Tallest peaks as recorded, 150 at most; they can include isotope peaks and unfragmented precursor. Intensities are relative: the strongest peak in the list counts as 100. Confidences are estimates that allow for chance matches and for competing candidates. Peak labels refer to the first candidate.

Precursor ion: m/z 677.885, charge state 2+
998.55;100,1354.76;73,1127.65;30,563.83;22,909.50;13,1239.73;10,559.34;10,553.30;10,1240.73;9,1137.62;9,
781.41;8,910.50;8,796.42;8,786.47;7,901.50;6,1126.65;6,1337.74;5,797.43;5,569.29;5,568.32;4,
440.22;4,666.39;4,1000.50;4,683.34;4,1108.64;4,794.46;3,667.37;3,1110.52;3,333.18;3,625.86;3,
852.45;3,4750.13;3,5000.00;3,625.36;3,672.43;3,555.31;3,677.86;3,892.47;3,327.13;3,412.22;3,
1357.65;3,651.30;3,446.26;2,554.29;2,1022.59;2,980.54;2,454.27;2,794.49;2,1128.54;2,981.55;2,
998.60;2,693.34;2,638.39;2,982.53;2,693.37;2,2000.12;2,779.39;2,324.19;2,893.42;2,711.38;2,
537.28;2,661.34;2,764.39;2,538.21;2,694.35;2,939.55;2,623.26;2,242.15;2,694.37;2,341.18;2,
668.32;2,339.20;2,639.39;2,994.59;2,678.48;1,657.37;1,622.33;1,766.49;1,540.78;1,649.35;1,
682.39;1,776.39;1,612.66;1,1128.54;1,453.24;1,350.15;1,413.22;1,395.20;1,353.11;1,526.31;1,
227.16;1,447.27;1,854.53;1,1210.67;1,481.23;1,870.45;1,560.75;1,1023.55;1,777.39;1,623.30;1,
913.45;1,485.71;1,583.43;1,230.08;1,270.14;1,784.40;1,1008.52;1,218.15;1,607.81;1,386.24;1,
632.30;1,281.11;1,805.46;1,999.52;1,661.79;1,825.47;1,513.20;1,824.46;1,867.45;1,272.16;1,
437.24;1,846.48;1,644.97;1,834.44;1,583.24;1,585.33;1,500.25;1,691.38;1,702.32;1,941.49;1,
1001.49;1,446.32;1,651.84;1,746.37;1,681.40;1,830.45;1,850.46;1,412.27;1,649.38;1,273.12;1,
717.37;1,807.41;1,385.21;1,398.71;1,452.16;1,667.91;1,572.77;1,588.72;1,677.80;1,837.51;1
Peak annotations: 218.15: y2, 333.18: y3, 446.26: y4, 559.34: y5, 672.43: y6, 786.47: y7, 901.50: y8, 998.55: y9, 1126.65: y10, 563.83: y10++, 1239.73: y11, 454.27: b4, 569.29: b5, 683.34: b6, 796.42: b7, 398.71: b7++, 909.50: b8, 1022.59: b9, 1137.62: b10, 980.54: y9-H2O, 1108.64: y10-H2O, 555.31: y10-NH3++, 339.20: b3-H2O, 437.24: b4-NH3, 779.39: b7-NH3, 994.59: a9, 1354.76: p, 230.08: internal DN, 327.13: internal PDN, 341.18: internal KPD, 440.22: internal PDNI, 553.30: internal PDNIL, 666.39: internal PDNILL, 447.27: y4 iso1, 797.43: b7 iso1, 910.50: b8 iso1, 981.55: y9-H2O iso1, 1240.73: y11 iso1
Best hit: DIKPDNILLDAK
Confidence: tentative
Alternatives: DIKPDNLLLDAK - tentative

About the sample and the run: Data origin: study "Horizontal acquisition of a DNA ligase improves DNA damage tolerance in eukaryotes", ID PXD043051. Species sampled: Adineta vaga. The sample: material: whole animal soluble protein extract. Proteins were proteolysed with trypsin. Instrument = timsTOF Pro.